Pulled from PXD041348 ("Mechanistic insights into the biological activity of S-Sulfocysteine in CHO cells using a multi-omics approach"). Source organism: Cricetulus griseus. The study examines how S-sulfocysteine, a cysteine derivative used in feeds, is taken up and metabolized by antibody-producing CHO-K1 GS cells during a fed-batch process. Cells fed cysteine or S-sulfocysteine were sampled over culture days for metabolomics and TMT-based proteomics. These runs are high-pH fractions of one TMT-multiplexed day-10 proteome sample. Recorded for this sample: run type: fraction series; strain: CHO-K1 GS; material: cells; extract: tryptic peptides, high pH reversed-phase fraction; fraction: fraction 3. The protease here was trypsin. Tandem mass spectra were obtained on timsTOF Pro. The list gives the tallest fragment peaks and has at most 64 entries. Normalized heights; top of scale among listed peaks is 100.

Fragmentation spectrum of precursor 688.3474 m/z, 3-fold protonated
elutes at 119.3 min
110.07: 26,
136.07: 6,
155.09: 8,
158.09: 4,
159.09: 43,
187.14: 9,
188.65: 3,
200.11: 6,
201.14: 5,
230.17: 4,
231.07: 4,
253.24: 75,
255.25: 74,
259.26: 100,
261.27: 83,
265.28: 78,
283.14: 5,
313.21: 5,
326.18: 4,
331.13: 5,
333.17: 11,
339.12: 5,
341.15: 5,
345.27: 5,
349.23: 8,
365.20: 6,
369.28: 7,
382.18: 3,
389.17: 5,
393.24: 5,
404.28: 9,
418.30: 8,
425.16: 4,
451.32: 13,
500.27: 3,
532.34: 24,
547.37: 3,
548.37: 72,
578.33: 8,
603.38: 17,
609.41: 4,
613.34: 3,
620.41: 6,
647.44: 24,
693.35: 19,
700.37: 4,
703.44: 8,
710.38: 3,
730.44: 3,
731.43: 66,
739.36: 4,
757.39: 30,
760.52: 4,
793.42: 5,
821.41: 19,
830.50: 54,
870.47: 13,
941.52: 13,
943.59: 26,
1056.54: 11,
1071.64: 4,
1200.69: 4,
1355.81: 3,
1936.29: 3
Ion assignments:
| m/z | ion |
|---|---|
| 110.07 | imm. H |
| 158.09 | y1-NH3 |
| 159.09 | imm. W |
| 200.11 | y3²⁺ |
| 382.18 | y3-NH3 |
| 418.30 | b1 |
| 578.33 | b2 |
| 613.34 | y5 |
| 693.35 | b3 |
| 700.37 | y6 |
| 757.39 | y7 |
| 793.42 | a4 |
| 821.41 | b4 |
| 870.47 | y8 |
| 941.52 | y9 |
| 1056.54 | y10 |
Best candidate: [+304.2071]-IC[+57.0215]DQWDALGSLTHSR
Assignment confidence: confident
Calculated monoisotopic mass: 2062.0227 Da | Precursor error: -1.1 ppm | Matched intensity: 19% | Cleavages seen: 11 of 14 | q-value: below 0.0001 | Observed mass: 2062.020 Da | Order not fixed by the main ion series: L11-T12, H13-R15